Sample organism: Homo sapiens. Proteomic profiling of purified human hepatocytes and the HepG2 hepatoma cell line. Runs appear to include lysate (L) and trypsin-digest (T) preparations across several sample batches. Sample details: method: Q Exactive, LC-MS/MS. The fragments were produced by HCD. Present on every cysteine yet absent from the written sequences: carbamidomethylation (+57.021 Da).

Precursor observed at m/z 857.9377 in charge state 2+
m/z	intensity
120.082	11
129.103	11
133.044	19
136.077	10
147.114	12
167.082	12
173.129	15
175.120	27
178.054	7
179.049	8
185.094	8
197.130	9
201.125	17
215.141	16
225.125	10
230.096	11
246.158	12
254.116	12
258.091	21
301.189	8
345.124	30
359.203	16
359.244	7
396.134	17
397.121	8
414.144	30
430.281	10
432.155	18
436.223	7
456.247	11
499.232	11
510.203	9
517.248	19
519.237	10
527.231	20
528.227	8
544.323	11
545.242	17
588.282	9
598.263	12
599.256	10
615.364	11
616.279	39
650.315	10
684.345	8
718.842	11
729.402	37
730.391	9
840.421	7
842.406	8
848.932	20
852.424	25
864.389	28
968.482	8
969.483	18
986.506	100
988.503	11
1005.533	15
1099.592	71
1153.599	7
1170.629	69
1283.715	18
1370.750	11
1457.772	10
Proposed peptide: CPSSLAIQENANALAR (99%)
Monoisotopic mass: 1713.8468 Da | Matched intensity: 68% | Bond coverage: 13 of 15 | Source protein: Fructose-bisphosphate aldolase B (ALDOB, P05062) | Location: 158-173 | Species: Homo sapiens | Observed mass: 1713.861 Da | Order taken from the database: C1-P2, Q8-E9
Explained peaks:
m/z 986.506: y9
m/z 1099.592: y10
m/z 1170.629: y11
m/z 616.279: b6
m/z 729.402: y7
m/z 414.144: b4-18
m/z 345.124: b3
m/z 175.120: y1
m/z 258.091: b2
m/z 527.231: b5-18
m/z 848.932: precursor-18(2+)
m/z 133.044: a1
m/z 517.248: a5
m/z 969.483: y9-17
m/z 432.155: b4
m/z 1283.715: y12
m/z 201.125: int SL
m/z 545.242: b5
m/z 173.129: int SL-28
m/z 246.158: y2
m/z 167.082: int PS-18
m/z 598.263: b6-18
m/z 1370.750: y13
m/z 456.247: int PSSLA
m/z 230.096: a2
m/z 544.323: y5
m/z 615.364: y6
m/z 430.281: y4
m/z 1457.772: y14
m/z 588.282: a6
m/z 185.094: int PS
m/z 359.244: y3
m/z 1153.599: y11-17